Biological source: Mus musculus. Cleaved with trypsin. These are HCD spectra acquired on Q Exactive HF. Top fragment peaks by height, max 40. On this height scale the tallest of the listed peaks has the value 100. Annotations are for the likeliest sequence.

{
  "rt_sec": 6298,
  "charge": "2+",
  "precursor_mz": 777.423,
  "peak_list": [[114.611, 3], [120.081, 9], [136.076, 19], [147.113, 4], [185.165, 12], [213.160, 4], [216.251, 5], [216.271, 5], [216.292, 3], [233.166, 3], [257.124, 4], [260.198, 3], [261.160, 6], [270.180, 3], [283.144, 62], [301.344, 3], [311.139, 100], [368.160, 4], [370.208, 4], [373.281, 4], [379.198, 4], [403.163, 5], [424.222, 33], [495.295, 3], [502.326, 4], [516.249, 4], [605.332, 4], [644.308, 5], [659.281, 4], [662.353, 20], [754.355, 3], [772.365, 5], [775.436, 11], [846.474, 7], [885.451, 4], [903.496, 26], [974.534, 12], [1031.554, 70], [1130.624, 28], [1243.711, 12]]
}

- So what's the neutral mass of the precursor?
  1552.831 Da, found by subtracting 1.00728 from the m/z and multiplying the difference by 2.

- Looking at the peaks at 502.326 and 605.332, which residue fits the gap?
  The peaks are 103.006 apart, matching cysteine (C) with residue mass 103.009.

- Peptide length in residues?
  It has 15 residues.

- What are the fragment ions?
  120.081 = F immonium, 136.076 = Y immonium, 147.113 = y(1), 185.165 = int. LV-CO, 213.160 = int. LV, 233.166 = int. FL-CO, 257.124 = int. GAGA, 260.198 = y(2), 261.160 = int. FL, 270.180 = int. LVG, 283.144 = a(2), 311.139 = b(2), 373.281 = y(3), 403.163 = int. IGCE, 424.222 = b(3), 502.326 = y(4), 605.332 = y(5), 662.353 = y(6), 775.436 = y(7), 846.474 = y(8), 903.496 = y(9), 974.534 = y(10), 1031.554 = y(11), 1130.624 = y(12), 1243.711 = y(13)

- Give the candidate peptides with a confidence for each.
  YFLVGAGAIGCELLK
Probability: 0.99